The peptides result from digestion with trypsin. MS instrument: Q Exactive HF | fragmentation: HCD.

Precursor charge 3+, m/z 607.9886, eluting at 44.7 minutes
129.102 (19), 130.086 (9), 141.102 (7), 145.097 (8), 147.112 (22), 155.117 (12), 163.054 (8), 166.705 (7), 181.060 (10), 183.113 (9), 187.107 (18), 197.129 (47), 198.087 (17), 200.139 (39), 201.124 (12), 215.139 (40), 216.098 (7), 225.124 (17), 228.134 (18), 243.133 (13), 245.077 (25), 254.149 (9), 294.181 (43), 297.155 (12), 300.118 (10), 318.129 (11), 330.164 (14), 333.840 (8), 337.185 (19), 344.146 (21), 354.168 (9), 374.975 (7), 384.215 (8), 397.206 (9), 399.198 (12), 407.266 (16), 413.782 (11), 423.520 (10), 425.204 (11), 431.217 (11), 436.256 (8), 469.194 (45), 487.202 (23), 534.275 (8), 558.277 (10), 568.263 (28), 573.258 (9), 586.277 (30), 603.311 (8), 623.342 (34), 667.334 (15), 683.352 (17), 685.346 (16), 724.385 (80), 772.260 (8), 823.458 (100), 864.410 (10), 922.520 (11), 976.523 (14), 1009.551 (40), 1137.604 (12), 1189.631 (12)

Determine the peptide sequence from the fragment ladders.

With a charge of 3+, the precursor at m/z 607.9886 amounts to 1820.944 Da as a neutral molecule.

Start at 19.018 (water plus a proton) and follow the y series from the C-terminus:
y1 147.112: +128.094 = K
y2 294.181: +147.069 = F
y3 407.266: +113.085 = L/I
y5 623.342: +216.076 = a gap consistent with D + T, or E + S
y6 724.385: +101.043 = T
y7 823.458: +99.073 = V
y8 922.520: +99.062 = V
y9 1009.551: +87.031 = S
y10 1137.604: +128.053 = Q
Interval from the last y ion to the full peptide (MH+): 684.35 = a stretch of undetermined residues

b ladder, starting at 1.007 for a proton, read from the N-terminus:
b2 243.133: +242.126 = a gap consistent with E + L/I, or K + N
b4 487.202: +244.069 = a gap consistent with D + E, or M(+15.99) + P
b5 586.277: +99.075 = V
b6 685.346: +99.069 = V

What the steps support is [242.126][244.069]VVQSVVT[216.076]LFK; they leave the rest open. Any L could be I.

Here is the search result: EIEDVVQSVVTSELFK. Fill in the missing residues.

- EI: calculated 242.127, observed 242.126
- ED: calculated 244.070, observed 244.069
- SE: calculated 216.075, observed 216.076
Peptide mass: 1820.941 Da (calculated).

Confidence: 99%
Fragment ions:
y1-H2O+ 129.102
y1-NH3+ 130.086
y1+ 147.112
int. VT-H2O 183.113
int. SV 187.107
int. QS-H2O 198.087
int. VQ-CO 200.139
int. VT 201.124
a2+ 215.139
int. QS 216.098
b2-H2O+ 225.124
int. VQ 228.134
b2+ 243.133
int. ED 245.077
y2+ 294.181
int. TSE-H2O 300.118
int. TSE 318.129
int. SEL 330.164
int. EDV 344.146
b3-H2O+ 354.168
y3+ 407.266
b4-H2O+ 469.194
b4+ 487.202
a5+ 558.277
b5-H2O+ 568.263
b5+ 586.277
y5+ 623.342
b6-H2O+ 667.334
b6+ 685.346
y6+ 724.385
y7+ 823.458
y8+ 922.520
y9+ 1009.551
y10+ 1137.604